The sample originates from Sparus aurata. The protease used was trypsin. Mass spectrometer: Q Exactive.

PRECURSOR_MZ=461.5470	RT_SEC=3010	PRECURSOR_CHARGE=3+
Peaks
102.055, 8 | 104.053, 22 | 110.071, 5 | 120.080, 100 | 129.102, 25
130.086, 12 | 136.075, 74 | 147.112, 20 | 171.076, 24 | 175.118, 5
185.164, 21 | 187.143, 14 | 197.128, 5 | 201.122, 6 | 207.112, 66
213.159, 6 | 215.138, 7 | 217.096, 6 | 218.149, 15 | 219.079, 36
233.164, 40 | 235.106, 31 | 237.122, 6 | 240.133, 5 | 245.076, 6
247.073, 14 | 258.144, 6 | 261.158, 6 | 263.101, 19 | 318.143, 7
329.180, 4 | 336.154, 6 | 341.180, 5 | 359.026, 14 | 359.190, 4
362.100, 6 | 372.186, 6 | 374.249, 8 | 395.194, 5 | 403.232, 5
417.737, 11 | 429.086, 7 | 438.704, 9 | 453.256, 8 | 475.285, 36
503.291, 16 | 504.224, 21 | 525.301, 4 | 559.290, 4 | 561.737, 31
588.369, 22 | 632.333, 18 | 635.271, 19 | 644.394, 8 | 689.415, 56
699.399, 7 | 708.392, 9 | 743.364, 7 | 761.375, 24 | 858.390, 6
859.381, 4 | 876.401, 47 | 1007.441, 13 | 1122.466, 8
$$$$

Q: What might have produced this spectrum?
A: LFDMDEEERAK (99%)

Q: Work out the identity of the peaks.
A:
102.055,imm E
104.053,imm M
120.080,imm F
129.102,y1-18
130.086,y1-17
147.112,y1
201.122,y2-17
218.149,y2
219.079,int(DM-28)
233.164,a2
245.076,int(DE)
247.073,int(DM)
261.158,b2
263.101,int(FD)
362.100,int(DMD)
372.186,y6-18(2+)
374.249,y3
438.704,y7(2+)
503.291,y4
504.224,y8(2+)
561.737,y9(2+)
632.333,y5
635.271,y10(2+)
743.364,y6-18
761.375,y6
858.390,y7-18
859.381,y7-17
876.401,y7
1007.441,y8
1122.466,y9
Further peaks fit a co-eluting peptide: AYTIGSIAK/2 at m/z 462.26, with b2 235.106, b3 336.154, y5 475.285, y6 588.369, y7 689.415